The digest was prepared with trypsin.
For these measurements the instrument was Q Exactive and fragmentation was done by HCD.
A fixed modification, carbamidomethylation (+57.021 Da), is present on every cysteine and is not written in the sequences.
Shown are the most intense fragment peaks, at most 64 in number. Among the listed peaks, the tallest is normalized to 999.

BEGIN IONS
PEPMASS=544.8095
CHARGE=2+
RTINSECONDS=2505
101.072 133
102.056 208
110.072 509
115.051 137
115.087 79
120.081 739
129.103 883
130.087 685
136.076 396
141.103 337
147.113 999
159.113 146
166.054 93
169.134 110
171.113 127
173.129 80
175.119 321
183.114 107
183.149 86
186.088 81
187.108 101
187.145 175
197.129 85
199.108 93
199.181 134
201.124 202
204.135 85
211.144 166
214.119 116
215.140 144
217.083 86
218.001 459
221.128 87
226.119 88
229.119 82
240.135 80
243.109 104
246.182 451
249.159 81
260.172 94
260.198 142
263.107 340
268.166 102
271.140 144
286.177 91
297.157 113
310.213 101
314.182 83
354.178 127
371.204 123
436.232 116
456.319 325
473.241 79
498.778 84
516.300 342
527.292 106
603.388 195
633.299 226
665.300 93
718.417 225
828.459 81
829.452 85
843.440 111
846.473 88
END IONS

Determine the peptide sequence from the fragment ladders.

With a charge of 2+, the precursor at m/z 544.8095 amounts to 1087.604 Da as a neutral molecule.

Take water plus a proton (19.018) as the start and read the y series from the C-terminus:
y1 147.113: +128.095 = K
y2 246.182: +99.069 = V
y4 456.319: +210.137 = perhaps L/I + P (order unknown)
y5 603.388: +147.069 = F
y6 718.417: +115.029 = D
y7 846.473: +128.056 = Q
The whole peptide (MH+) lies 242.14 above the last y ion, matching perhaps E + L/I, or K + N (order unknown)

Reading from the N-terminal end, the b series starts at a proton (1.007):
b 371.204: +370.197 = a gap of unknown composition
b 633.299: +262.095 = perhaps D + F, or M + M (order unknown)
b 843.440: +210.141 = perhaps L/I + P (order unknown)
Between the last b ion and the whole peptide (MH+ - H2O): 227.16 = perhaps K + V (order unknown)

From these steps alone: (242.14 Da)QDF(210.141 Da)VK.

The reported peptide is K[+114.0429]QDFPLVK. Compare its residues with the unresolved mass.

K[+114.0429] weighs 242.138, for the gap of 242.14.
PL weighs 210.137, for the gap of 210.141.
Its calculated mass is 1087.603 Da, and the precursor gives 1087.604.

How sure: 99%
Ion assignments: 101.072 -> immonium Q, 120.081 -> immonium F, 129.103 -> y1-H2O, 130.087 -> y1-NH3, 147.113 -> y1, 246.182 -> y2, 310.213 -> internal-PLV, 354.178 -> b2-NH3, 371.204 -> b2, 456.319 -> y4, 473.241 -> internal-DFPL, 603.388 -> y5, 633.299 -> b4, 718.417 -> y6, 828.459 -> y7-H2O, 829.452 -> y7-NH3, 843.440 -> b6, 846.473 -> y7